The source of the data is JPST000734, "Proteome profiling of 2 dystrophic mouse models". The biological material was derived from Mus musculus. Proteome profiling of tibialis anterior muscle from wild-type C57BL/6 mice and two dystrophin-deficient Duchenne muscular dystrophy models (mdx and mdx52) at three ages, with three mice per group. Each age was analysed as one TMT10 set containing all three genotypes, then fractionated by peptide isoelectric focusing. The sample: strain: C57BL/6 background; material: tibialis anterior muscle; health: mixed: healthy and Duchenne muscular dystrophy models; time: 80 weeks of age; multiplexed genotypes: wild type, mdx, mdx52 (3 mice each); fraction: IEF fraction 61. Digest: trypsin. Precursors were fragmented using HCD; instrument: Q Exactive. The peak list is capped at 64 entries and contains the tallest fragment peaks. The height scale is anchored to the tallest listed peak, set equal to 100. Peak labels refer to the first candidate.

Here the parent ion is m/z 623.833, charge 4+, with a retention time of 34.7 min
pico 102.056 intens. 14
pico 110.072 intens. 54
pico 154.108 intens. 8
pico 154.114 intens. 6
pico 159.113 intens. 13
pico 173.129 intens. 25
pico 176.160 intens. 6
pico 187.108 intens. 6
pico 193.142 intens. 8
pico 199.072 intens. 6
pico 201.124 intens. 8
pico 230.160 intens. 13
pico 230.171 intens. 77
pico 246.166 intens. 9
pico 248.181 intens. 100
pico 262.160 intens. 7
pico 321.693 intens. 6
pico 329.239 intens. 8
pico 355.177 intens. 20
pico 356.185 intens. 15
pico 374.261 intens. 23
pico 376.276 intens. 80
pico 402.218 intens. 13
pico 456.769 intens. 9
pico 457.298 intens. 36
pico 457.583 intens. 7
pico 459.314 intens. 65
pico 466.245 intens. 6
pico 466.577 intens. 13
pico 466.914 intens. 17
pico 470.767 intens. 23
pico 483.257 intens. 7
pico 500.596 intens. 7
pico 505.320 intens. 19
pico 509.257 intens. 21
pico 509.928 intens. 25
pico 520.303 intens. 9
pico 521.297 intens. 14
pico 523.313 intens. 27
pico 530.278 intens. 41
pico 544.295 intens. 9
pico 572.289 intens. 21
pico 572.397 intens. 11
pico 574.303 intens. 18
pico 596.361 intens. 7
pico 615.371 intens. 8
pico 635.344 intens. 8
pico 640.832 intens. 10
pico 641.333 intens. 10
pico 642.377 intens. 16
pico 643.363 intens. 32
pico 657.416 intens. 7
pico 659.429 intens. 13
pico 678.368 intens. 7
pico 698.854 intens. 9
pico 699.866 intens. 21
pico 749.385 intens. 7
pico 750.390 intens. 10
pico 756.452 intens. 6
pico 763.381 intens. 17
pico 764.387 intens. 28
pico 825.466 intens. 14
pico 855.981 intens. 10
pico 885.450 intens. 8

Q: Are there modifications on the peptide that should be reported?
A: Yes, record a TMT 6/10/11-plex tag on the N-terminus and a TMT 6/10/11-plex tag on K19.

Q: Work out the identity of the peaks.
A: 102.056 E immonium | 110.072 H immonium | 230.171 cleaved tag | 321.693 y3++ | 376.276 y1 | 402.218 b2 | 483.257 y6++ | 505.320 y2 | 530.278 b3 | 615.371 a4 | 640.832 y9++ | 641.333 y9++ isotope | 642.377 y3 | 643.363 b4 | 756.452 b5 | 825.466 b6-H2O

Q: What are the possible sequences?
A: [TMT6plex]-GDQLLSVNGVSVEGEHHEK[TMT6plex] - confident, 99%

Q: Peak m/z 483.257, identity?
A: You are looking at y6++ at m/z 483.257, which corresponds to the last 6 residues (GEHHEK), charge 2+.

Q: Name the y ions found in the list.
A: y1, y2, y3, y6 and y9.

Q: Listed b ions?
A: b2, b3, b4 and b5.

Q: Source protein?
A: Protein lin-7 homolog A (Lin7a, Q8JZS0), residues 152 to 170 (not unique: other genes encoding it, 2).